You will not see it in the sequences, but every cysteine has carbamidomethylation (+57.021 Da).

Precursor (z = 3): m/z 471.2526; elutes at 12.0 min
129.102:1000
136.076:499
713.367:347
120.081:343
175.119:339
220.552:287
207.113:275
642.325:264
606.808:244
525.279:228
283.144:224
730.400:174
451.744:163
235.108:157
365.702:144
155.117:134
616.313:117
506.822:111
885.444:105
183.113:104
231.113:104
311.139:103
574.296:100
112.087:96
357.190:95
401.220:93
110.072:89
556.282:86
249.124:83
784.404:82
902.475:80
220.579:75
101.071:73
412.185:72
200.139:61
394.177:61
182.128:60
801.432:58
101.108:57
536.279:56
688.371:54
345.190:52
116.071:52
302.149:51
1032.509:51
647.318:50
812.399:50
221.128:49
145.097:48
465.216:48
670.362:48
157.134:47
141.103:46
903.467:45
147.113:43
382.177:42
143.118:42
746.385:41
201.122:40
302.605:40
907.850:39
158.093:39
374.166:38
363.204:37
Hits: {"KAYFTAPSSQRR": "99%"}
PTMs: none
Precursor error: -0.6 ppm
Explained intensity: 66%
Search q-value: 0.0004
Precursor neutral mass: 1410.736 Da
Residues whose order the peaks leave open: P7-R11
Fragment ions: 175.119 (y1 +R), 730.400 (y6), 365.702 (y6^2), 801.432 (y7 +A), 401.220 (y7^2), 902.475 (y8 +T), 451.744 (y8^2), 525.279 (y9^2 +F), 606.808 (y10^2 +Y), 642.325 (y11^2 +A), 200.139 (b2 +KA), 363.204 (b3 +Y), 158.093 (y1-NH3), 616.313 (y5-NH3), 713.367 (y6-NH3), 357.190 (y6-NH3^2), 784.404 (y7-NH3), 885.444 (y8-NH3), 1032.509 (y9-NH3), 182.128 (b2-H2O), 183.113 (b2-NH3), 345.190 (b3-H2O), 101.108 (a1), 207.113 (int AY-CO), 221.128 (int FT-CO), 231.113 (int FT-H2O), 235.108 (int AY), 249.124 (int FT), 283.144 (int YF-CO), 311.139 (int YF), 382.177 (int AYF), 394.177 (int YFT-H2O), 412.185 (int YFT), 556.282 (int PSSQR), 101.071 (imm Q), 112.087 (imm R-NH3), 120.081 (imm F), 136.076 (imm Y)

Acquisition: Sampled organism(s): Saccharomyces cerevisiae. Enzymatic digestion was performed using trypsin. The spectra come from Q Exactive HF, and fragmentation was by HCD.